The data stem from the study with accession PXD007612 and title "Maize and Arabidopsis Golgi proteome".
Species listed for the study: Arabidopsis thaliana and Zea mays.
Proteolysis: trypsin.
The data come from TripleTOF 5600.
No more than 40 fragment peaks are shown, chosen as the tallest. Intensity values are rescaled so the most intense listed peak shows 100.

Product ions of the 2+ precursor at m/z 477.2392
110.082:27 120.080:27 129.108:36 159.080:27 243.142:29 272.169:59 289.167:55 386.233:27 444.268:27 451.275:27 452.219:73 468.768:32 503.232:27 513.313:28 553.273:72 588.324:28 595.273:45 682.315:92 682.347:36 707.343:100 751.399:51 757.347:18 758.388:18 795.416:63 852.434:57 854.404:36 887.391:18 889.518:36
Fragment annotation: 682.32: y6 | 452.22: y4 | 553.27: y5 | 795.42: y7 | 272.17: b3 | 852.43: y8 | 289.17: y3 | 243.14: internal-LE | 159.08: b2
Rank 1: TGLETYGGR
Chance of being right: 0.99
PTMs: none | Calculated mass: 952.4614 Da | Error: +2.6 ppm | Precursor neutral mass: 952.464 Da | Residues whose order the peaks leave open: G7-R9